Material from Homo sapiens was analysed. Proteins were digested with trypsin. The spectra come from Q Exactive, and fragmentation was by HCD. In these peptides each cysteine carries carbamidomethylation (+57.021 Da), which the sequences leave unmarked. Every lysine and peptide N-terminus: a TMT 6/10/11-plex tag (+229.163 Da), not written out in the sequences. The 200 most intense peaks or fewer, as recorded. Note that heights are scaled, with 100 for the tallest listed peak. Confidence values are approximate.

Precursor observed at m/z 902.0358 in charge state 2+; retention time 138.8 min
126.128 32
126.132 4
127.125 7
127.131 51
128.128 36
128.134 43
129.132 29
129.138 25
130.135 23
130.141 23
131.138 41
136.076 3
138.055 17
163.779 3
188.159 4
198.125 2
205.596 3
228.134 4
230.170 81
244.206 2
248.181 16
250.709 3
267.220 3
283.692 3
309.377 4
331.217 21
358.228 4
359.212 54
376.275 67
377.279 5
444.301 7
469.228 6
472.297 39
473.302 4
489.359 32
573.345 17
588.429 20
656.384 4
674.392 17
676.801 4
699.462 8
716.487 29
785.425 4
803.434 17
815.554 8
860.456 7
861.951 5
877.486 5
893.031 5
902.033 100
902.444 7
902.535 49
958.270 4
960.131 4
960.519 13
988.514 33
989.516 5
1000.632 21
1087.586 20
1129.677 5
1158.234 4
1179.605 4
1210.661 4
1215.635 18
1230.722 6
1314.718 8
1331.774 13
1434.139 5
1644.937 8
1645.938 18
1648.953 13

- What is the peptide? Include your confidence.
  EITTEGQVQVLK
Confidence in the match: high, 99%
Other candidates: none close

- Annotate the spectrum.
  376.275 [y_1 +K] | 489.359 [y_2 +L] | 588.429 [y_3 +V] | 716.487 [y_4 +Q] | 815.554 [y_5 +V] | 1000.632 [y_7 +GQ] | 1129.677 [y_8 +E] | 1230.722 [y_9 +T] | 1331.774 [y_10 +T] | 359.212 [b_1 +E] | 472.297 [b_2 +I] | 573.345 [b_3 +T] | 674.392 [b_4 +T] | 803.434 [b_5 +E] | 860.456 [b_6 +G] | 988.514 [b_7 +Q] | 1087.586 [b_8 +V] | 1215.635 [b_9 +Q] | 1314.718 [b_10 +V] | 699.462 [y_4-NH3] | 656.384 [b_4-H2O] | 785.425 [b_5-H2O] | 331.217 [a_1] | 444.301 [a_2] | 960.519 [a_7] | 893.031 [precursor-H2O++] | 902.033 [precursor++] | 228.134 [int(QV)] | 230.170 [cleaved tag] | 126.128 [tag reporter] | 126.132 [tag reporter] | 127.125 [tag reporter] | 127.131 [tag reporter] | 128.128 [tag reporter] | 128.134 [tag reporter] | 129.132 [tag reporter] | 129.138 [tag reporter] | 130.135 [tag reporter] | 130.141 [tag reporter] | 131.138 [tag reporter] | 377.279 [y_1 isotope] | 473.302 [b_2 isotope] | 902.535 [precursor++ isotope] | 989.516 [b_7 isotope]

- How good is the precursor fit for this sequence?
  Error in ppm: +0.9 (calculated m/z 902.0350).

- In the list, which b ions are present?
  b1, b2, b3, b4, b5, b6, b7, b8, b9 and b10.